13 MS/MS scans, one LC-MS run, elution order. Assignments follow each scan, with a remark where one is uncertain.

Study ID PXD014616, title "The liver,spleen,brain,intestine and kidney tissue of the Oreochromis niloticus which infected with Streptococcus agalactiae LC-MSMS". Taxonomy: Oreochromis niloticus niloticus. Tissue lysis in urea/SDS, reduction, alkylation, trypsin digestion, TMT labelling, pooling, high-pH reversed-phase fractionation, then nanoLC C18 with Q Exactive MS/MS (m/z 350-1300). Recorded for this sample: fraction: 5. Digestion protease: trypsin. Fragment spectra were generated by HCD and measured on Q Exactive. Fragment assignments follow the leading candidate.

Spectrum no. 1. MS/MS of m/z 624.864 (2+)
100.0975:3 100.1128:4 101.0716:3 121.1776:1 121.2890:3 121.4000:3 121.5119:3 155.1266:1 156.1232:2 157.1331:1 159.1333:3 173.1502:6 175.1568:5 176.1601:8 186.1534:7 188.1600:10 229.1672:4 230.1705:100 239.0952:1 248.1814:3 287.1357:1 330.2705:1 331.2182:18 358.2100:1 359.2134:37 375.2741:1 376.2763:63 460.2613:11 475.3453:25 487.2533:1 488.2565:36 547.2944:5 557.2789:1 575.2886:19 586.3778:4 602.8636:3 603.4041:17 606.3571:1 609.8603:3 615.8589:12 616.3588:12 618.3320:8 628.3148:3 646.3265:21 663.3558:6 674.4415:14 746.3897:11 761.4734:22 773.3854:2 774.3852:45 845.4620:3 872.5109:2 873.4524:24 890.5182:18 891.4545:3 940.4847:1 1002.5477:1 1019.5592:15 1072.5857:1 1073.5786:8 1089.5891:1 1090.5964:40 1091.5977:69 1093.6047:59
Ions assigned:
101.0716  immonium Q
230.1705  cleaved tag
287.1357  int SAQ
331.2182  a1
359.2134  b1
376.2763  y1
460.2613  a2
475.3453  y2
488.2565  b2
547.2944  a3
557.2789  b3-H2O
575.2886  b3
586.3778  y3-NH3
603.4041  y3
615.8589  precursor-H2O++
616.3588  precursor-H2O++ 13C
618.3320  a4
628.3148  b4-H2O
646.3265  b4
674.4415  y4
746.3897  a5
761.4734  y5
774.3852  b5
845.4620  a6
872.5109  y6-H2O
873.4524  b6
890.5182  y6
Rank 1: (+229.16)-EESAQVK(+229.16) (prob. 99%)
Molecular formula: C48[13C]8H95N11[15N]2O18
Observed mass: 1247.713 Da

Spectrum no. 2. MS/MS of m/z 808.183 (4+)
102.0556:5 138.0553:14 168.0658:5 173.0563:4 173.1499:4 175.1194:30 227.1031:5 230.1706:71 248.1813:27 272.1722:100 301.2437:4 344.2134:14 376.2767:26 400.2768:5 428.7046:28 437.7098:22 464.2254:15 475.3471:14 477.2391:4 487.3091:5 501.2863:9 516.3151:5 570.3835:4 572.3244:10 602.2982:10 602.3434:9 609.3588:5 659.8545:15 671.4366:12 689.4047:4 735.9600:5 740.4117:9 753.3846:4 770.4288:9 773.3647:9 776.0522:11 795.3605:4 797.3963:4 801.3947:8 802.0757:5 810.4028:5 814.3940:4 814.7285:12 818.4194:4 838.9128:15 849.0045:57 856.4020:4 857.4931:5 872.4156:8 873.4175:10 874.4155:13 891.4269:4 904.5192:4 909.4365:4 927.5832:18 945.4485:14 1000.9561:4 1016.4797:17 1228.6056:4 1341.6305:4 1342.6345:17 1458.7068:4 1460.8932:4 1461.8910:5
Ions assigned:
102.0556  immonium E
230.1706  cleaved tag
376.2767  y1
475.3471  y2
602.2982  b3
671.4366  y9++
735.9600  y10++
770.4288  int PEEGK(+229.16)
773.3647  b5
849.0045  y12++
856.4020  b6-H2O
874.4155  b6
904.5192  y13-NH3++
927.5832  y7
945.4485  b7
1016.4797  b8
Rank 1: (+229.16)-EQDGNTAATGTEQPEEGK(+229.16)PAGQVVK(+229.16) as its M+1 isotope (prob. 90%)
Molecular formula: C128[13C]12H229N34[15N]3O49
Protein: Pinin (PNN, A0A669CZ01)
Observed mass: 3228.703 Da (M+1 peak)

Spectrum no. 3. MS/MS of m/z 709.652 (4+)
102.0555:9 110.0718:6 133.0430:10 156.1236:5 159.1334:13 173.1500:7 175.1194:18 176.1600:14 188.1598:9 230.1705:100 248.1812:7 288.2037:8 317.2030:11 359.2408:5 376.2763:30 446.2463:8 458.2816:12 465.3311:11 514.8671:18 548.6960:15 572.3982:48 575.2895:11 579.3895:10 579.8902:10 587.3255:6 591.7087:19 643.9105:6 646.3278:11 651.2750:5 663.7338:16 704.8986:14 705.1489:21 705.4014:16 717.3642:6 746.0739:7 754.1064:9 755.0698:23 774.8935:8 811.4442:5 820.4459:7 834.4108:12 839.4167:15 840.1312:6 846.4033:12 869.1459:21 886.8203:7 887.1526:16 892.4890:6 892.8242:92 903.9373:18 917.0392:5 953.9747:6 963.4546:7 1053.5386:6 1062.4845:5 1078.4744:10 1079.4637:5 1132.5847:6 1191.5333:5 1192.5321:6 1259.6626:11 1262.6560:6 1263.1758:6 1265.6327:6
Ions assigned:
102.0555  immonium E
230.1705  cleaved tag
317.2030  b1
376.2763  y1
446.2463  b2
465.3311  y4++
514.8671  y5++
548.6960  y8+++
572.3982  y3
575.2895  b3
579.3895  y6++
579.8902  y6++ 13C
591.7087  y9+++
643.9105  y7++
646.3278  b4
663.7338  y11+++
704.8986  precursor-H2O++++
705.1489  precursor-NH3++++
705.4014  precursor-NH3++++ 13C
717.3642  b5
754.1064  y14+++
755.0698  b14+++
774.8935  b10++
820.4459  b16+++
839.4167  b11++
840.1312  y16+++
846.4033  b6
903.9373  b12++
1062.4845  b8
1191.5333  b9
1192.5321  b9 13C
Rank 1: (+229.16)-SEEAAESEEK(+229.16)EEVK(+229.16)PVK(+229.16) as its M+1 isotope (prob. 99%)
Molecular formula: C112[13C]16H212N24[15N]4O42
Protein: Calcium-transporting ATPase (LOC100696627, I3IVJ2)
Observed mass: 2834.579 Da (M+1 peak)

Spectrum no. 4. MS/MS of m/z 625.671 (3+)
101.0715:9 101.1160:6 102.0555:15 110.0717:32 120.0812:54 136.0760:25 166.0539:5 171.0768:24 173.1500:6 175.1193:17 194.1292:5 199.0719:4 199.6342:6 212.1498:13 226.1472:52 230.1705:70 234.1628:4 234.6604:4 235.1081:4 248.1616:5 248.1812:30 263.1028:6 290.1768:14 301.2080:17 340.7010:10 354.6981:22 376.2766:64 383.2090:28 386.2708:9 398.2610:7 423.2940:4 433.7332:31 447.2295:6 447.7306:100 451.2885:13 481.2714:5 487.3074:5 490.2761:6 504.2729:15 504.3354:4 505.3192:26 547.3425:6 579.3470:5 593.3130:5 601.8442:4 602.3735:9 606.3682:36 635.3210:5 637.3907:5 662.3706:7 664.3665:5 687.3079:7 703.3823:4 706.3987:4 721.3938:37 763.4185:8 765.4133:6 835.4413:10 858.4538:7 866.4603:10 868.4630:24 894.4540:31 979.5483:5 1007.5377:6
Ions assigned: none made
Rank 1: no reliable match
Observed mass: 1873.991 Da

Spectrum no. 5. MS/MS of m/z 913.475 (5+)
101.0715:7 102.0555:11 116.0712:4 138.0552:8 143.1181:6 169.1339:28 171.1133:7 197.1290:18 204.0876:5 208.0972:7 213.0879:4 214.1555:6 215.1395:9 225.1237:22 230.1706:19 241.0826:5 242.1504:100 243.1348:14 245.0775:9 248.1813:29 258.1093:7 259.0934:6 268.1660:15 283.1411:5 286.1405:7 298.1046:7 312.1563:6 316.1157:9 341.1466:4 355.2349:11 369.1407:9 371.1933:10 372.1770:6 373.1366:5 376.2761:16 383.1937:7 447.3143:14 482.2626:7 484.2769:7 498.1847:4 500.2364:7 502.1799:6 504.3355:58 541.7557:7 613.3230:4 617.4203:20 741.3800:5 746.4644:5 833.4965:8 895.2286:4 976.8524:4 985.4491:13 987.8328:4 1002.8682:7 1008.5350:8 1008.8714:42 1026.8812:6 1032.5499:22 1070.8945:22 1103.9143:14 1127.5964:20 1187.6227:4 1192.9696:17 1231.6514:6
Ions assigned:
101.0715  immonium Q
102.0555  immonium E
230.1706  cleaved tag
376.2761  y1
447.3143  y2
504.3355  y3
617.4203  y4
746.4644  y5
833.4965  y6
Rank 1: (+229.16)-LQIEEGAEDPVAVDAPGQHTGSEEK(+229.16)PNTANANSELGAK(+229.16) as its M+2 isotope (prob. 55%)
Observed mass: 4562.339 Da (M+2 peak)

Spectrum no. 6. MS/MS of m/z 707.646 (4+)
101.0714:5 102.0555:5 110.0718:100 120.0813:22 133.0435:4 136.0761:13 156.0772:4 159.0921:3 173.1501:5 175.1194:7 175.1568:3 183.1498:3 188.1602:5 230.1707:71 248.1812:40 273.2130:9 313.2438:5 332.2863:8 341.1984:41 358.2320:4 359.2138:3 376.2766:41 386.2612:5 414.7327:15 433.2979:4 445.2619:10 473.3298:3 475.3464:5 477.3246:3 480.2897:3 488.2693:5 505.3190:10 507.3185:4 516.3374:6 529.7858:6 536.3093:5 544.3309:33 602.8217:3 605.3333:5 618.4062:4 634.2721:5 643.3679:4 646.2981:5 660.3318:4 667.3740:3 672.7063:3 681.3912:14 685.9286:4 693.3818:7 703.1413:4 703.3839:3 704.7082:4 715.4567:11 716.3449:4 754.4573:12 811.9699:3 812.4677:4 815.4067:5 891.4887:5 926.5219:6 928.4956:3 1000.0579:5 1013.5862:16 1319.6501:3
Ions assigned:
101.0714  immonium Q
102.0555  immonium E
110.0718  immonium H
120.0813  immonium F
230.1707  cleaved tag
341.1984  b5++
358.2320  y4++
376.2766  y1
414.7327  b6++
445.2619  b3
488.2693  b7++
505.3190  y2
516.3374  a4
529.7858  b8-H2O++
544.3309  b4
602.8217  b9++
605.3333  b12+++
618.4062  y3
660.3318  b10++
681.3912  b5
685.9286  y8++
703.1413  precursor-NH3++++
704.7082  b15+++
715.4567  y4
754.4573  y9++
811.9699  y10++
812.4677  y5-NH3
926.5219  y12++
1000.0579  y13++
1013.5862  y7
Rank 1: (+229.16)-GGTVHFFTQDHK(+229.16)PSNPLEK(+229.16) as its M+1 isotope (prob. 99%)
Molecular formula: C120[13C]12H203N30[15N]3O35
Protein: Protein phosphatase 1A (PPM1A, I3KW50)
Observed mass: 2826.555 Da (M+1 peak)

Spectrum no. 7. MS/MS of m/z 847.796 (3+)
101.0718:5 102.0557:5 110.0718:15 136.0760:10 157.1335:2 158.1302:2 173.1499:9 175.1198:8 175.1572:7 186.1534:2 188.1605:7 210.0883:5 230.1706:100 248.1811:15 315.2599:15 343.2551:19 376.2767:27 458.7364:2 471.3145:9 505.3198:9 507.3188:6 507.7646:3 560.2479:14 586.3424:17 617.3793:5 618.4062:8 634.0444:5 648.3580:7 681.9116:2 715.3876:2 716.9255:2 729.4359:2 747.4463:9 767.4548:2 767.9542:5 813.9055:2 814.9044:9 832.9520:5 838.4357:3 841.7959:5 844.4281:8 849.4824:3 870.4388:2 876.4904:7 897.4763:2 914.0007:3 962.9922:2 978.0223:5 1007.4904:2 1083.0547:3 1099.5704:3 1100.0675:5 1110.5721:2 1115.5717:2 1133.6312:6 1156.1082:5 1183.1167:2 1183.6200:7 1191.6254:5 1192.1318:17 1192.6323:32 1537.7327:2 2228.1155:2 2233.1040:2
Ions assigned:
101.0718  immonium Q
102.0557  immonium E
136.0760  immonium Y
230.1706  cleaved tag
315.2599  a1
343.2551  b1
376.2767  y1
471.3145  b2
505.3198  y2
586.3424  b3
617.3793  y6++
618.4062  y3
715.3876  b4
716.9255  y8++
729.4359  y4-H2O
747.4463  y4
767.4548  y9++
767.9542  y9++ 13C
832.9520  b10++
841.7959  precursor-NH3+++
844.4281  b5
876.4904  y5
897.4763  b11++
978.0223  y12++
1007.4904  b6
1083.0547  b14++
1099.5704  y14++
1100.0675  y14++ 13C
Rank 1: (+229.16)-IQDEEYTAQK(+229.16)EEIEK(+229.16) as its M+1 isotope (prob. 99%)
Molecular formula: C103[13C]12H185N22[15N]3O38
Protein: Rho-associated protein kinase 1 (ROCK1, I3JSJ1)
Observed mass: 2540.366 Da (M+1 peak)

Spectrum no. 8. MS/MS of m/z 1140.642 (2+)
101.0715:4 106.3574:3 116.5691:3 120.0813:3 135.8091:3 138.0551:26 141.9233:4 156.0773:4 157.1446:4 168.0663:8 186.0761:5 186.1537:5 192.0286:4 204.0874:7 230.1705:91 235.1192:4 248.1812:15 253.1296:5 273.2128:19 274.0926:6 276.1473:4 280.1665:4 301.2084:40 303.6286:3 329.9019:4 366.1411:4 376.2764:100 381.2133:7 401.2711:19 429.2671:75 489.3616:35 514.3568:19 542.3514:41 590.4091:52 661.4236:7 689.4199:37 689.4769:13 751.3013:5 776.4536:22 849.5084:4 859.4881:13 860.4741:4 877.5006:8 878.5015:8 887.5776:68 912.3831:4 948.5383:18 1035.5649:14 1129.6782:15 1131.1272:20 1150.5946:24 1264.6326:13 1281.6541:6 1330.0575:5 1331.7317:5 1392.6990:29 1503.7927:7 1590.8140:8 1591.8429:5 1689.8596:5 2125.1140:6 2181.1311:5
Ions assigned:
101.0715  immonium Q
120.0813  immonium F
230.1705  cleaved tag
273.2128  a1
301.2084  b1
376.2764  y1
401.2711  a2
429.2671  b2
489.3616  y2
514.3568  a3
542.3514  b3
590.4091  y3
661.4236  a4
689.4199  b4
689.4769  y4
776.4536  b5
849.5084  a6
859.4881  b6-H2O
860.4741  b6-NH3
877.5006  b6
878.5015  b6 13C
887.5776  y6
948.5383  b7
1035.5649  b8
1129.6782  y8
1131.1272  precursor-H2O++
1150.5946  b9
1264.6326  b10
1331.7317  y10
1392.6990  b11
1590.8140  b13
1689.8596  b14
Rank 1: (+229.16)-AQIFSTASDNQPTVTIK(+229.16) as its M+1 isotope (prob. 99%)
Molecular formula: C95[13C]8H169N23[15N]2O32
Protein: 78 kDa glucose-regulated protein (HSPA5, A0A669B6L1)
Observed mass: 2279.269 Da (M+1 peak)

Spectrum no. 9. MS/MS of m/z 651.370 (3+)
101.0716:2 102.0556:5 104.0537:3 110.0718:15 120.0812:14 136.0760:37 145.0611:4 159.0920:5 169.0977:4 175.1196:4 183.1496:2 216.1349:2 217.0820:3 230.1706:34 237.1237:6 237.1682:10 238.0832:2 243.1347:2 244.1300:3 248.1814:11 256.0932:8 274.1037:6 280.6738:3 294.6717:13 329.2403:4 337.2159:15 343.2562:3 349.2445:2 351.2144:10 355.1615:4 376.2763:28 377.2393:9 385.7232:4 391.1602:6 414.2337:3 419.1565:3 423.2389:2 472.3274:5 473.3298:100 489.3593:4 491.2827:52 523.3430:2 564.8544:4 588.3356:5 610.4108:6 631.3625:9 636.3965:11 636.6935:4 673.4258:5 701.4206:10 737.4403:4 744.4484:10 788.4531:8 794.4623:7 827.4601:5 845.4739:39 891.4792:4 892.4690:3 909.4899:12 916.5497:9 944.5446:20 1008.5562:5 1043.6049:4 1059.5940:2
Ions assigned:
120.0812  immonium F
136.0760  immonium Y
145.0611  int SG
230.1706  cleaved tag
237.1682  y2++
244.1300  int SGV
256.0932  int N(+0.98)GT-H2O
274.1037  int N(+0.98)GT
349.2445  a1
376.2763  y1
377.2393  b1
473.3298  y2
491.2827  b2
588.3356  b3
636.3965  y3
673.4258  a4
701.4206  b4
737.4403  y4
788.4531  b5
794.4623  y5
827.4601  b6-H2O
845.4739  b6
891.4792  y6-H2O
892.4690  y6-NH3
909.4899  y6
916.5497  a7
944.5446  b7
1008.5562  y7
1043.6049  b8
Rank 1: (+229.16)-FNPISGVVN(+0.98)GTYPK(+229.16) (prob. 90%)
Molecular formula: C85[13C]8H144N18[15N]2O25
Protein: Hemopexin (hpxb, I3K1M4)
Observed mass: 1951.088 Da

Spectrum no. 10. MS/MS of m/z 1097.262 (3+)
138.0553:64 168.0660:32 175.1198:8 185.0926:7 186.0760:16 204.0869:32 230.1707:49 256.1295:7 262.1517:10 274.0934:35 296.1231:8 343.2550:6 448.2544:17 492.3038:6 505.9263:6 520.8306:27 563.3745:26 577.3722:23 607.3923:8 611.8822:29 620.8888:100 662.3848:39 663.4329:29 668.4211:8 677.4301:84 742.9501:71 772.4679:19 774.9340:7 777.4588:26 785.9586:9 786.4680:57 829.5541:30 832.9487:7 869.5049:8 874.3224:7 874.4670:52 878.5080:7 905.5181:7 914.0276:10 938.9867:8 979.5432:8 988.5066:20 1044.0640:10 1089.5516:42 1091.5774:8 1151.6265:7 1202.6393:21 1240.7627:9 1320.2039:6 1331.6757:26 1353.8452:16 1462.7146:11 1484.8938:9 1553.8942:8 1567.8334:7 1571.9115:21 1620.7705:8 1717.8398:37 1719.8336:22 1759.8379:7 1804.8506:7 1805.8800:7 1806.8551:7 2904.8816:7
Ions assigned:
175.1198  y1
185.0926  int SP
230.1707  cleaved tag
256.1295  int PSA
262.1517  y2
343.2550  b1
448.2544  y4
520.8306  b5++
577.3722  b6++
611.8822  b7-H2O++
620.8888  b7++
662.3848  y6
668.4211  b8-H2O++
677.4301  b8++
742.9501  b9++
777.4588  b10-H2O++
786.4680  b10++
829.5541  b3
869.5049  b12-H2O++
874.4670  y8
878.5080  b12++
905.5181  b13-NH3++
914.0276  b13++
979.5432  b14++
988.5066  y9
1044.0640  b15++
1089.5516  y10
1202.6393  y11
1240.7627  b7
1331.6757  y12
1353.8452  b8
1462.7146  y13
1484.8938  b9
1553.8942  b10-H2O
1571.9115  b10
1620.7705  y15
1717.8398  y16
1804.8506  y17
Rank 1: (+229.16)-LEK(+229.16)PNISLMSPSAMELTNPDTISVSR as its M+1 isotope (prob. 99%)
Molecular formula: C136[13C]8H244N34[15N]2O46S2
Protein: Soluble scavenger receptor cysteine-rich domain-containing protein SSC5D (LOC102083301, I3KDX6)
Observed mass: 3288.764 Da (M+1 peak)

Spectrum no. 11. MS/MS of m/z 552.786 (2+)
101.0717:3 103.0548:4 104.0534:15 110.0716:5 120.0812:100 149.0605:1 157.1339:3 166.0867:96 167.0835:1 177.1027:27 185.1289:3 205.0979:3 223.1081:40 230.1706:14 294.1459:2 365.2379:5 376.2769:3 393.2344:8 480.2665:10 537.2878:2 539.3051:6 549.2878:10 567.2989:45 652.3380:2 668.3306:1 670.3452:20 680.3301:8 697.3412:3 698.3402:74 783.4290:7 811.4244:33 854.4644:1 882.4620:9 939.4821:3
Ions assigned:
104.0534  immonium M
120.0812  immonium F
157.1339  int LA-CO
166.0867  y1
185.1289  int LA
205.0979  y2-H2O
223.1081  y2
230.1706  cleaved tag
294.1459  y3
365.2379  a1
393.2344  b1
480.2665  b2
539.3051  a3
549.2878  b3-H2O
567.2989  b3
670.3452  a4
680.3301  b4-H2O
698.3402  b4
783.4290  a5
811.4244  b5
854.4644  a6
882.4620  b6
939.4821  b7
Rank 1: (+229.16)-YSSMLAGF (prob. 99%)
Molecular formula: C48[13C]4H78N9[15N]O14S
Protein: Si:ch211-156l18.7 (KRT19, A0A669C559)
Observed mass: 1103.557 Da

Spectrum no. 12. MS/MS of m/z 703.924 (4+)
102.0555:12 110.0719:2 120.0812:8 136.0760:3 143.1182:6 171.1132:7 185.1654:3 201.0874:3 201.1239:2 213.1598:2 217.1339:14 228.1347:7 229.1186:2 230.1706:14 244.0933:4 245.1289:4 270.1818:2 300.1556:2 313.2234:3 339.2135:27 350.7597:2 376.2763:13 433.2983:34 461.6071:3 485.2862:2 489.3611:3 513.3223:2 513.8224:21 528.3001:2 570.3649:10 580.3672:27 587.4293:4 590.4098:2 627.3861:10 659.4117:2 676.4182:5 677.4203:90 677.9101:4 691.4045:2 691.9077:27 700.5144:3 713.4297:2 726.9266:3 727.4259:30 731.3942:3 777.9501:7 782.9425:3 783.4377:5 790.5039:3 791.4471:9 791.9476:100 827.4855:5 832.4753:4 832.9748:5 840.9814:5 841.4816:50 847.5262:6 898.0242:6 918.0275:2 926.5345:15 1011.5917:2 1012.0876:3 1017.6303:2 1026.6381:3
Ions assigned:
102.0555  immonium E
120.0812  immonium F
143.1182  int IG-CO
171.1132  int IG
185.1654  int VI-CO
201.0874  int EA
201.1239  int DI-CO
213.1598  int VI
217.1339  int PF-CO
228.1347  int IN
229.1186  int DI
230.1706  cleaved tag
244.0933  int NE
245.1289  int PF
270.1818  int VIG
300.1556  int AEV
339.2135  y4++
350.7597  b2++
376.2763  y1
433.2983  y2
513.8224  b5++
570.3649  b6++
580.3672  y3
587.4293  b1
627.3861  b7++
659.4117  y4-H2O
677.4203  y4
691.9077  b8++
700.5144  b2
727.4259  b9++
782.9425  b10-H2O++
783.4377  b10-NH3++
790.5039  y5
791.9476  b10++
832.4753  b11-H2O++
832.9748  b11-NH3++
841.4816  b11++
847.5262  y6
898.0242  b12++
918.0275  b13-NH3++
926.5345  b13++
1011.5917  b15++
1012.0876  b15++ 13C
1017.6303  y8
1026.6381  b5
Rank 1: (+229.16)-K(+229.16)LPNDINEAEVIGLGLPFGK(+229.16) as its M+1 isotope (prob. 99%)
Molecular formula: C121[13C]12H218N27[15N]3O35
Protein: Polypyrimidine tract-binding protein 1 (PTBP1, I3IWZ7)
Observed mass: 2811.667 Da (M+1 peak)

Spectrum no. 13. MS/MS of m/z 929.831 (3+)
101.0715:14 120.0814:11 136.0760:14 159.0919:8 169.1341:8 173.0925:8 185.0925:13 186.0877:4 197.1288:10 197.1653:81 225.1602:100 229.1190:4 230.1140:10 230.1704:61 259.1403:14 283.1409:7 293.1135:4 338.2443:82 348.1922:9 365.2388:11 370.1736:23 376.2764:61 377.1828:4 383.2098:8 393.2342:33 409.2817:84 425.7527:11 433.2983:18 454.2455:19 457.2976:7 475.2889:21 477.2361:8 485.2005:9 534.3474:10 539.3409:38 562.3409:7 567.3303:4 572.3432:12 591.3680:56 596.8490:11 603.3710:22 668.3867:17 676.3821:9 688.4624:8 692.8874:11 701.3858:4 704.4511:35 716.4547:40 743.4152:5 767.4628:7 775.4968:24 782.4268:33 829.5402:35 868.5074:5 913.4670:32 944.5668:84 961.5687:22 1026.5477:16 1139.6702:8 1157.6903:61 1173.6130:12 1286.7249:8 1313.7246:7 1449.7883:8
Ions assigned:
101.0715  immonium Q
120.0814  immonium F
136.0760  immonium Y
230.1704  cleaved tag
365.2388  a1
370.1736  int PSGQ
376.2764  y1
377.1828  int TQF
393.2342  b1
539.3409  y2
603.3710  b3
668.3867  y3
688.4624  a4
716.4547  b4
782.4268  y4
829.5402  b5
913.4670  y5
944.5668  b6
1026.5477  y6
1173.6130  y7
1313.7246  b10
Rank 1: (+229.16)-YPLIIDPSGQATQFIMNEYK(+229.16) as its M+1 isotope (prob. 60%); or (+229.16)-YPLIIDPSGQATQ(+0.98)FIMNEYK(+229.16) (prob. 40%)
Deamidation and a 13C precursor both add about 1 Da.
Protein: Cytoplasmic dynein 1 heavy chain 1 (DYNC1H1, I3JBA9)
Observed mass: 2786.471 Da (M+1 peak)